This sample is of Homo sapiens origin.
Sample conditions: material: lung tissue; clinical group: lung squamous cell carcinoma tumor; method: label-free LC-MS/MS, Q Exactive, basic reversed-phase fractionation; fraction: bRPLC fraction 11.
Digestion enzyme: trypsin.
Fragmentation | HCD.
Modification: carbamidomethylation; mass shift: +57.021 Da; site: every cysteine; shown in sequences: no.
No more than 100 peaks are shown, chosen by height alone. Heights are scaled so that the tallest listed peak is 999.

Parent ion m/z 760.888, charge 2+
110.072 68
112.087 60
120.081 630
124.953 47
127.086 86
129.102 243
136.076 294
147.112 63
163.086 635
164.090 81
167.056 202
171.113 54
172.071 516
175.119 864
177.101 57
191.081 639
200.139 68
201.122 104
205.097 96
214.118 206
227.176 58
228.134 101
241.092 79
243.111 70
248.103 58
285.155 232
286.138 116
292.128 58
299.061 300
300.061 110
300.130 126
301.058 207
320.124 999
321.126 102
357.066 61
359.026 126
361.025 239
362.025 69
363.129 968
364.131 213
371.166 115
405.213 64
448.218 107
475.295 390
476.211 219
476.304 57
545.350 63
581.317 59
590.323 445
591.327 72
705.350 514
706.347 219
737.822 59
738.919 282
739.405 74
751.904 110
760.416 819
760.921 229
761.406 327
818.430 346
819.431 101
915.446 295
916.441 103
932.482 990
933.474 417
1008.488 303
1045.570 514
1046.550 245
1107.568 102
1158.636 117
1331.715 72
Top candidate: [+43.0058]-FGDLLNIDDTAKR [0.99]
Modifications: carbamylation on the N-terminus; Chemical formula: C65H105N19O23; Monoisotopic mass: 1519.7631 Da; Protein: Sorbin and SH3 domain-containing protein 1 (SORBS1, Q9BX66); Position in protein: 777-789; Taxon: Homo sapiens; Precursor neutral mass: 1519.761 Da
Peak annotations:
* 175.119 = y1 +R
* 475.295 = y4 +TAK
* 590.323 = y5 +D
* 705.350 = y6 +D
* 818.430 = y7 +I
* 932.482 = y8 +N
* 1045.570 = y9 +L
* 1158.636 = y10 +L
* 191.081 = b1 +[+43.0058]-F
* 248.103 = b2 +G
* 363.129 = b3 +D
* 476.211 = b4 +L
* 915.446 = y8-NH3
* 163.086 = a1
* 448.218 = a4
* 200.139 = internal-AK
* 227.176 = internal-LL
* 228.134 = internal-LN
* 286.138 = internal-GDL
* 112.087 = immonium R-NH3
* 120.081 = immonium F
* 164.090 = a1 isotope
* 364.131 = b3 isotope
* 591.327 = y5 isotope
* 706.347 = y6 isotope
* 819.431 = y7 isotope
* 916.441 = y8-NH3 isotope